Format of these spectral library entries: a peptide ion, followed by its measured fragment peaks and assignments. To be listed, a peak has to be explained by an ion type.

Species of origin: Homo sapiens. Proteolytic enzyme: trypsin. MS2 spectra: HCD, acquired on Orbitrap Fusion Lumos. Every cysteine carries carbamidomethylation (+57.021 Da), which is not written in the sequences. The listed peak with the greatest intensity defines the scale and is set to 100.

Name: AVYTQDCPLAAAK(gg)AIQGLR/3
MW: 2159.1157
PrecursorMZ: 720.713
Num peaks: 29
171.113 40 b2
175.119 26 y1
237.123 21 YT-CO internal
265.118 26 YT internal
334.177 16 b3
345.225 31 y3
450.275 17 y7²⁺
456.259 13 y4-NH3
473.284 37 y4
485.794 13 y8²⁺
505.170 12 TQDC internal
586.368 35 y5
657.407 74 y6
661.899 38 y12²⁺
662.400 40 y12²⁺ 13C
741.918 28 y13²⁺
799.425 20 y14²⁺
854.454 14 y15-H2O²⁺
854.950 27 y15-NH3²⁺
863.457 15 y15²⁺
863.957 18 y15²⁺ 13C
899.542 38 y7
913.979 28 y16²⁺
970.581 64 y8
995.503 17 y17²⁺
1041.617 100 y9
1112.654 69 y10
1225.733 16 y11
1322.791 85 y12
Confidence: near certain, 99%